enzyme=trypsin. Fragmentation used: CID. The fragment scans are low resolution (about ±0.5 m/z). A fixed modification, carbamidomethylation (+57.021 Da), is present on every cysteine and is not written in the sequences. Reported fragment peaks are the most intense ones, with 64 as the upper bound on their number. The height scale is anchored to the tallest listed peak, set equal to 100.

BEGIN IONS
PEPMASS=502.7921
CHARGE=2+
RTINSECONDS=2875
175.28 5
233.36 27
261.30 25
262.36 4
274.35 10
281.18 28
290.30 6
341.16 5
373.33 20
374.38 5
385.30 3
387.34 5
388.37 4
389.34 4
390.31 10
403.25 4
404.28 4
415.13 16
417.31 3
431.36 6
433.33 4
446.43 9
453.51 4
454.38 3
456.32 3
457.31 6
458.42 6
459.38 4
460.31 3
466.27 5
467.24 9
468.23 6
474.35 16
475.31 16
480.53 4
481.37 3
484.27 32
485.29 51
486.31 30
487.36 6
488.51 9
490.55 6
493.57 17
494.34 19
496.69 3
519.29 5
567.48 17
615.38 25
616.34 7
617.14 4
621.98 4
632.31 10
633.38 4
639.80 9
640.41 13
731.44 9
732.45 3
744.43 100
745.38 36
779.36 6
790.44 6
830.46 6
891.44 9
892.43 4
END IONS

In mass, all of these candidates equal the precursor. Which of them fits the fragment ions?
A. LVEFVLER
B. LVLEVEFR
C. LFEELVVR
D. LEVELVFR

C, which is LFEELVVR.

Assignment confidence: 0.99
Peak annotations: 175.28 y1 | 233.36 a2 | 261.30 b2 | 274.35 y2 | 373.33 y3 | 374.38 y3 isotope | 390.31 b3 | 446.43 y7^2+ | 486.31 y4 | 487.36 y4 isotope | 519.29 b4 | 615.38 y5 | 616.34 y5 isotope | 632.31 b5 | 633.38 b5 isotope | 731.44 b6 | 732.45 b6 isotope | 744.43 y6 | 745.38 y6 isotope | 830.46 b7 | 891.44 y7 | 892.43 y7 isotope